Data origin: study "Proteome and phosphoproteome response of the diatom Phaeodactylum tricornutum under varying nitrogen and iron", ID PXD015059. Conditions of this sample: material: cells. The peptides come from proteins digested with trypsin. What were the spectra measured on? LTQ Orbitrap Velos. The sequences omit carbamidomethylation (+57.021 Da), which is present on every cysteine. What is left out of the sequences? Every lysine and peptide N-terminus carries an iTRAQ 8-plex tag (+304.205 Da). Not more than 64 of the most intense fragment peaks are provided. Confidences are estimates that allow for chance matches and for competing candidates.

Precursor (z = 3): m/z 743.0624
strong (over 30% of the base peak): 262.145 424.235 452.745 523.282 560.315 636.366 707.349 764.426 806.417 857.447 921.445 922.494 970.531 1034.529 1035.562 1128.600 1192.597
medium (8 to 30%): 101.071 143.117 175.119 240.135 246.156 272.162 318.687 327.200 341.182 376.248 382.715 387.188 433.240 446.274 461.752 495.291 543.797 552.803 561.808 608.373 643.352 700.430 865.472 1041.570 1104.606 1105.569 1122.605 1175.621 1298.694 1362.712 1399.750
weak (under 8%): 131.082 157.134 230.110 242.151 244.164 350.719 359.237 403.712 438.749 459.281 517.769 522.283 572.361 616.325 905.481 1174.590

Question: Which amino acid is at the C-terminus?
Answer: Residue: arginine (R).

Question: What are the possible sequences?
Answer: AM[Oxidation]IQTGISAIDVM[Oxidation]NSIAR
P(correct): 0.99
Alternative assignments: none in contention

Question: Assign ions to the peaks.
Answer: 175.12 = y1; 246.16 = y2; 359.24 = y3; 446.27 = y4; 560.32 = y5; 707.35 = y6; 806.42 = y7; 403.71 = y7++; 921.45 = y8; 1034.53 = y9; 517.77 = y9++; 1105.57 = y10; 1192.60 = y11; 1362.71 = y13; 376.25 = b1; 523.28 = b2; 636.37 = b3; 764.43 = b4; 865.47 = b5; 922.49 = b6; 1122.61 = b8; 643.35 = y6-CH4SO; 857.45 = y8-CH4SO; 970.53 = y9-CH4SO; 1041.57 = y10-CH4SO; 1128.60 = y11-CH4SO; 1174.59 = y11-H2O; 1399.75 = y14-CH4SO; 700.43 = b4-CH4SO; 905.48 = b6-NH3; 1104.61 = b8-H2O; 1175.62 = b9-H2O; 495.29 = a2; 608.37 = a3; 242.15 = internal IQ; 272.16 = internal TGI; 387.19 = internal SAID; 101.07 = Q immonium